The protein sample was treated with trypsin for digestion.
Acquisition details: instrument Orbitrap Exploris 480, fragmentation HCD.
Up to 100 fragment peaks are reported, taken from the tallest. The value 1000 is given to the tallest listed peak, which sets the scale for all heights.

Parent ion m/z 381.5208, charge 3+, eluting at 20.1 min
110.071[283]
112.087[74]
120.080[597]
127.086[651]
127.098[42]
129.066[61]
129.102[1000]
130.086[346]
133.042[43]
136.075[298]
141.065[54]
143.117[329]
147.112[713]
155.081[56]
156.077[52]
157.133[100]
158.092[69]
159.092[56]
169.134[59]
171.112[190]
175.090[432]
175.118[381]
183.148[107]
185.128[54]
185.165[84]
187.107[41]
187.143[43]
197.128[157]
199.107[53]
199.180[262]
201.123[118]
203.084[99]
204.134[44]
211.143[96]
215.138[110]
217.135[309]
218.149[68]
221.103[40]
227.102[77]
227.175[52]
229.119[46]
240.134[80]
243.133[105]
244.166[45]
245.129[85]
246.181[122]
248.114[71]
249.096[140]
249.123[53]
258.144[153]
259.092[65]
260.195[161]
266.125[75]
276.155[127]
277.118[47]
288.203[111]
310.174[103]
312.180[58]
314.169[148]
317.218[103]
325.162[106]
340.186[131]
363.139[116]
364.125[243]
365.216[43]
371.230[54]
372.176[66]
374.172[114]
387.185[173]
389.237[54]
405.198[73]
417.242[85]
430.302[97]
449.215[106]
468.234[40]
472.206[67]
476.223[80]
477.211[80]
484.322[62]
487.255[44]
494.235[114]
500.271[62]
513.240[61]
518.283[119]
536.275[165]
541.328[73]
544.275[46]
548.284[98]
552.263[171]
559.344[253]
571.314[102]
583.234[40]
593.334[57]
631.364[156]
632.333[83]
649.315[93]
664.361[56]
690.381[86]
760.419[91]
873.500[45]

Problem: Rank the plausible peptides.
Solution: QHDIPFEEK
Estimated confidence: 0.99

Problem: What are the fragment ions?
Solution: 110.071: imm. H; 120.080: imm. F; 129.102: y1-H2O; 130.086: y1-NH3; 147.112: y1; 248.114: b2-H2O; 249.096: b2-NH3; 258.144: y2-H2O; 266.125: b2; 276.155: y2; 325.162: y5(2+); 363.139: b3-H2O; 364.125: b3-NH3; 374.172: PFE internal; 387.185: y3-H2O; 405.198: y3; 476.223: b4-H2O; 477.211: b4-NH3; 487.255: IPFE internal; 494.235: b4; 552.263: y4; 649.315: y5

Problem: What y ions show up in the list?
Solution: y1, y2, y3, y4 and y5.

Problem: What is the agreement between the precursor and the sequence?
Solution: m/z (calc) = 381.5207; error = +0.2 ppm.

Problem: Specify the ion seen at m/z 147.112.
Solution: What appears at m/z 147.112 is y1, namely the last residue (K), charge 1+.